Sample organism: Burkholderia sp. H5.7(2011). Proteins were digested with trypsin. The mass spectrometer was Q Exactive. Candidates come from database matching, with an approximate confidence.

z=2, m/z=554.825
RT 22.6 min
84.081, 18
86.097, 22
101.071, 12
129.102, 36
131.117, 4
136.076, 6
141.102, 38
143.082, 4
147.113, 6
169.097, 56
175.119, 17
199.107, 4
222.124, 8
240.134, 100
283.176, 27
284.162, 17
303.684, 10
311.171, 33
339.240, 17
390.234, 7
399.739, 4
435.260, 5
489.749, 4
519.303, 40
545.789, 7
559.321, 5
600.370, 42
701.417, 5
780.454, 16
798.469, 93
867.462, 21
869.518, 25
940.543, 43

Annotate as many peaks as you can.
147.113,y1
390.234,y3
600.370,y5
701.417,y6
798.469,y7
399.739,y7²⁺
435.260,y8²⁺
940.543,y9
519.303,y10²⁺
169.097,b2
240.134,b3
311.171,b4
129.102,y1-H2O
780.454,y7-H2O
222.124,b3-H2O
141.102,a2
283.176,a4
143.082,AA internal
199.107,PT internal
339.240,PLK internal
84.081,imm. K-NH3
86.097,imm. L/I

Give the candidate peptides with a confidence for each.
APAAPTPLKDK (confident)